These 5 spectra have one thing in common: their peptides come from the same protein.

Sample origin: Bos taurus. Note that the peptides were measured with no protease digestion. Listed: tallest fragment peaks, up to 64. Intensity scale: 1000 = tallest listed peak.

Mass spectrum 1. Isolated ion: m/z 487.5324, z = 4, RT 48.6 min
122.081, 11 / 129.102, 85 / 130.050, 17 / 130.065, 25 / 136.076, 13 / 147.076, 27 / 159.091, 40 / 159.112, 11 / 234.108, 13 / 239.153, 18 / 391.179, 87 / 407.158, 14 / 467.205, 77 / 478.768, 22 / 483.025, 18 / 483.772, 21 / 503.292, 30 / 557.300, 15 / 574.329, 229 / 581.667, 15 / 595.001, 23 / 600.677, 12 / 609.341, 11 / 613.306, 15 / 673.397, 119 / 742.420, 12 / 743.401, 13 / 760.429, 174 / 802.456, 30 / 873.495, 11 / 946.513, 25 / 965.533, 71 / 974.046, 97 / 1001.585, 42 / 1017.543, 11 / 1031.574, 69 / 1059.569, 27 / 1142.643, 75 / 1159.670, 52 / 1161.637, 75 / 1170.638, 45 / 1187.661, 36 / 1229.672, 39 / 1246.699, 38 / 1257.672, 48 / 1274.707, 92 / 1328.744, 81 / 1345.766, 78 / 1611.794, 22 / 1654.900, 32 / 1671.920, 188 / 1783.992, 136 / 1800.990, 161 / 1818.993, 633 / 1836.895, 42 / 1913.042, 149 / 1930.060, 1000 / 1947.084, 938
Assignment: KFGERALKAWSVARLSQ (90%)
Ion assignments:
122.081, 11 = unassigned / 129.102, 85 = unassigned / 130.050, 17 = y_1-NH3 / 130.065, 25 = unassigned / 136.076, 13 = unassigned / 147.076, 27 = y_1 / 159.091, 40 = Imm-W / 159.112, 11 = unassigned / 234.108, 13 = y_2 / 239.153, 18 = unassigned / 391.179, 87 = unassigned / 407.158, 14 = unassigned / 467.205, 77 = unassigned / 478.768, 22 = unassigned / 483.025, 18 = parent-H2O 4+ / 483.772, 21 = unassigned / 503.292, 30 = y_4 / 557.300, 15 = y_5-NH3 / 574.329, 229 = y_5 / 581.667, 15 = unassigned / 595.001, 23 = unassigned / 600.677, 12 = unassigned / 609.341, 11 = unassigned / 613.306, 15 = unassigned / 673.397, 119 = y_6 / 742.420, 12 = y_7-H2O / 743.401, 13 = y_7-NH3 / 760.429, 174 = y_7 / 802.456, 30 = b_7 / 873.495, 11 = unassigned / 946.513, 25 = y_8 / 965.533, 71 = unassigned / 974.046, 97 = parent 2+ / 1001.585, 42 = b_9 / 1017.543, 11 = y_9 / 1031.574, 69 = unassigned / 1059.569, 27 = unassigned / 1142.643, 75 = unassigned / 1159.670, 52 = a_10 / 1161.637, 75 = unassigned / 1170.638, 45 = b_10-NH3 / 1187.661, 36 = b_10 / 1229.672, 39 = unassigned / 1246.699, 38 = a_11 / 1257.672, 48 = b_11-NH3 / 1274.707, 92 = b_11 / 1328.744, 81 = unassigned / 1345.766, 78 = unassigned / 1611.794, 22 = unassigned / 1654.900, 32 = y_15-NH3 / 1671.920, 188 = y_15 / 1783.992, 136 = b_16-NH3 / 1800.990, 161 = unassigned / 1818.993, 633 = y_16 / 1836.895, 42 = unassigned / 1913.042, 149 = unassigned / 1930.060, 1000 = unassigned / 1947.084, 938 = parent

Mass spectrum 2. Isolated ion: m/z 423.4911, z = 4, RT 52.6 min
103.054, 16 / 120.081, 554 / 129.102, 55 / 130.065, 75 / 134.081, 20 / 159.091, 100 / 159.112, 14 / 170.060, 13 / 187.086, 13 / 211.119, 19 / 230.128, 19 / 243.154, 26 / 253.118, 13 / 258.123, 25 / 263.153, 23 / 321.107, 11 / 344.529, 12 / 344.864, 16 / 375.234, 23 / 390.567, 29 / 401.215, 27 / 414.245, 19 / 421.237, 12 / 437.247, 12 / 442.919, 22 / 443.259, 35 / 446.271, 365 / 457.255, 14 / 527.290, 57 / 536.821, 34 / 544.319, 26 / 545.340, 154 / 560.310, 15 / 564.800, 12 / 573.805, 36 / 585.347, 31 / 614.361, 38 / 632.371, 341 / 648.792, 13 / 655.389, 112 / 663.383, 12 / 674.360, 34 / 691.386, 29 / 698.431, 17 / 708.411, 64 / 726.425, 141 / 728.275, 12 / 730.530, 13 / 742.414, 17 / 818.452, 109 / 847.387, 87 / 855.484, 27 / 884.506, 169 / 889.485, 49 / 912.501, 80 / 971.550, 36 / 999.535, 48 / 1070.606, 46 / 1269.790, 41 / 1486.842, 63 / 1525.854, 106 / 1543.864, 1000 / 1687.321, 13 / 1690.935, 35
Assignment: FGERALKAWSVARLS (99%)
Ion assignments:
103.054, 16 = unassigned / 120.081, 554 = Imm-F / 129.102, 55 = unassigned / 130.065, 75 = unassigned / 134.081, 20 = unassigned / 159.091, 100 = Imm-W / 159.112, 14 = unassigned / 170.060, 13 = unassigned / 187.086, 13 = b_2-H2O / 211.119, 19 = unassigned / 230.128, 19 = internal-AW-CO / 243.154, 26 = unassigned / 253.118, 13 = unassigned / 258.123, 25 = internal-AW / 263.153, 23 = unassigned / 321.107, 11 = unassigned / 344.529, 12 = unassigned / 344.864, 16 = unassigned / 375.234, 23 = y_3 / 390.567, 29 = unassigned / 401.215, 27 = y_7-NH3 2+ / 414.245, 19 = internal-SVAR / 421.237, 12 = unassigned / 437.247, 12 = b_8 2+ / 442.919, 22 = unassigned / 443.259, 35 = unassigned / 446.271, 365 = y_4 / 457.255, 14 = unassigned / 527.290, 57 = unassigned / 536.821, 34 = unassigned / 544.319, 26 = unassigned / 545.340, 154 = y_5 / 560.310, 15 = unassigned / 564.800, 12 = b_10-H2O 2+ / 573.805, 36 = b_10 2+ / 585.347, 31 = unassigned / 614.361, 38 = y_6-H2O / 632.371, 341 = y_6 / 648.792, 13 = unassigned / 655.389, 112 = unassigned / 663.383, 12 = unassigned / 674.360, 34 = b_6 / 691.386, 29 = unassigned / 698.431, 17 = unassigned / 708.411, 64 = unassigned / 726.425, 141 = unassigned / 728.275, 12 = unassigned / 730.530, 13 = unassigned / 742.414, 17 = unassigned / 818.452, 109 = y_7 / 847.387, 87 = unassigned / 855.484, 27 = b_8-H2O / 884.506, 169 = unassigned / 889.485, 49 = y_8 / 912.501, 80 = unassigned / 971.550, 36 = unassigned / 999.535, 48 = unassigned / 1070.606, 46 = unassigned / 1269.790, 41 = unassigned / 1486.842, 63 = y_13 / 1525.854, 106 = y_14-H2O / 1543.864, 1000 = y_14 / 1687.321, 13 = unassigned / 1690.935, 35 = parent

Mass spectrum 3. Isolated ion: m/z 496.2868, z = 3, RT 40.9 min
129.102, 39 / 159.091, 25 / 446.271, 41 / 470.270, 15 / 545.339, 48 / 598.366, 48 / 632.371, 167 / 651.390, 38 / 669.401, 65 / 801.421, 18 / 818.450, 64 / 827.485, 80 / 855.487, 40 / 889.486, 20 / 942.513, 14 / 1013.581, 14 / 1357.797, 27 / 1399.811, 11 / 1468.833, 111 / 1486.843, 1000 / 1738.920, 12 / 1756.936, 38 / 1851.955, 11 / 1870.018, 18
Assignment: ERALKAWSVARLS (99%)
Ion assignments:
129.102, 39 = unassigned / 159.091, 25 = Imm-W / 446.271, 41 = y_4 / 470.270, 15 = b_4 / 545.339, 48 = y_5 / 598.366, 48 = b_5 / 632.371, 167 = y_6 / 651.390, 38 = b_6-H2O / 669.401, 65 = b_6 / 801.421, 18 = y_7-NH3 / 818.450, 64 = y_7 / 827.485, 80 = a_7 / 855.487, 40 = b_7 / 889.486, 20 = y_8 / 942.513, 14 = b_8 / 1013.581, 14 = unassigned / 1357.797, 27 = y_12 / 1399.811, 11 = unassigned / 1468.833, 111 = unassigned / 1486.843, 1000 = parent / 1738.920, 12 = unassigned / 1756.936, 38 = unassigned / 1851.955, 11 = unassigned / 1870.018, 18 = unassigned

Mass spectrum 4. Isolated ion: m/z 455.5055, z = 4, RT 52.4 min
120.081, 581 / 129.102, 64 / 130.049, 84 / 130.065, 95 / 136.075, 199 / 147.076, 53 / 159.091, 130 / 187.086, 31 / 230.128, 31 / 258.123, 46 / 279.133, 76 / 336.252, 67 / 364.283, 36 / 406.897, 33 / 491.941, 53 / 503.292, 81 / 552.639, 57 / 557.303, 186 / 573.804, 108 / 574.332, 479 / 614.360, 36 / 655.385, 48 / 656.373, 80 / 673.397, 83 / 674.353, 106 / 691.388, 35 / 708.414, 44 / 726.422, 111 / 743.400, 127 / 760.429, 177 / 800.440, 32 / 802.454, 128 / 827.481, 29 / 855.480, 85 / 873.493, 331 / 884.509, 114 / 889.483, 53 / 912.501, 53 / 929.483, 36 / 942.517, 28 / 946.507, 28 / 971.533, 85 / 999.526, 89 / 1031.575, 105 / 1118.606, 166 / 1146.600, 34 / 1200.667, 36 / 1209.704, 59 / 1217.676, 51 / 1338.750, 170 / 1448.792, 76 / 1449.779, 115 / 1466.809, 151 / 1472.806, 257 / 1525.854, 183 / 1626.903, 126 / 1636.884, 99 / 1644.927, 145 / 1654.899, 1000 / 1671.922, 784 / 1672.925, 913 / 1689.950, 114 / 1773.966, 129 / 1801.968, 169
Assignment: FGERALKAWSVARLSQ (99%)
Ion assignments:
120.081, 581 = Imm-F / 129.102, 64 = unassigned / 130.049, 84 = y_1-NH3 / 130.065, 95 = unassigned / 136.075, 199 = unassigned / 147.076, 53 = y_1 / 159.091, 130 = Imm-W / 187.086, 31 = b_2-H2O / 230.128, 31 = internal-AW-CO / 258.123, 46 = internal-AW / 279.133, 76 = unassigned / 336.252, 67 = unassigned / 364.283, 36 = unassigned / 406.897, 33 = unassigned / 491.941, 53 = unassigned / 503.292, 81 = y_4 / 552.639, 57 = unassigned / 557.303, 186 = y_5-NH3 / 573.804, 108 = b_10 2+ / 574.332, 479 = y_5 / 614.360, 36 = unassigned / 655.385, 48 = y_6-H2O / 656.373, 80 = y_6-NH3 / 673.397, 83 = y_6 / 674.353, 106 = b_6 / 691.388, 35 = unassigned / 708.414, 44 = unassigned / 726.422, 111 = unassigned / 743.400, 127 = y_7-NH3 / 760.429, 177 = y_7 / 800.440, 32 = unassigned / 802.454, 128 = b_7 / 827.481, 29 = unassigned / 855.480, 85 = b_8-H2O / 873.493, 331 = b_8 / 884.509, 114 = unassigned / 889.483, 53 = unassigned / 912.501, 53 = unassigned / 929.483, 36 = y_8-NH3 / 942.517, 28 = unassigned / 946.507, 28 = y_8 / 971.533, 85 = unassigned / 999.526, 89 = y_9-H2O / 1031.575, 105 = unassigned / 1118.606, 166 = a_10 / 1146.600, 34 = b_10 / 1200.667, 36 = unassigned / 1209.704, 59 = unassigned / 1217.676, 51 = unassigned / 1338.750, 170 = unassigned / 1448.792, 76 = unassigned / 1449.779, 115 = unassigned / 1466.809, 151 = unassigned / 1472.806, 257 = b_13 / 1525.854, 183 = unassigned / 1626.903, 126 = unassigned / 1636.884, 99 = unassigned / 1644.927, 145 = a_15 / 1654.899, 1000 = b_15-H2O / 1671.922, 784 = y_15 / 1672.925, 913 = b_15 / 1689.950, 114 = unassigned / 1773.966, 129 = unassigned / 1801.968, 169 = unassigned

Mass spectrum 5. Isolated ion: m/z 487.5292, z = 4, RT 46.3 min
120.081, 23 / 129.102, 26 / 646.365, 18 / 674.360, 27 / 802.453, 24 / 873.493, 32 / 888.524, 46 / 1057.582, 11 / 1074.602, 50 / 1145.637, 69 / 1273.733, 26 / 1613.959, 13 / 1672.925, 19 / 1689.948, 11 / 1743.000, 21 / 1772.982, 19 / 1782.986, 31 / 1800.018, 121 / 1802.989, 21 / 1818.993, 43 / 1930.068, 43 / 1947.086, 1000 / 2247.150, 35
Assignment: FGERALKAWSVARLSQK (99%)
Ion assignments:
120.081, 23 = Imm-F / 129.102, 26 = y_1-H2O / 646.365, 18 = a_6 / 674.360, 27 = b_6 / 802.453, 24 = b_7 / 873.493, 32 = b_8 / 888.524, 46 = y_8 / 1057.582, 11 = y_9-NH3 / 1074.602, 50 = y_9 / 1145.637, 69 = y_10 / 1273.733, 26 = y_11 / 1613.959, 13 = y_14 / 1672.925, 19 = b_15 / 1689.948, 11 = unassigned / 1743.000, 21 = y_15 / 1772.982, 19 = unassigned / 1782.986, 31 = b_16-H2O / 1800.018, 121 = y_16 / 1802.989, 21 = unassigned / 1818.993, 43 = unassigned / 1930.068, 43 = unassigned / 1947.086, 1000 = parent / 2247.150, 35 = unassigned

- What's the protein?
  Albumin (ALB, P02769).

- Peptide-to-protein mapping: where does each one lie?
  KFGERALKAWSVARLSQ (228-244), FGERALKAWSVARLS (229-243), FGERALKAWSVARLSQ (229-244), FGERALKAWSVARLSQK (229-245), ERALKAWSVARLS (231-243).

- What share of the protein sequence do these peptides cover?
  The covered part amounts to 18 of 607 residues (3%).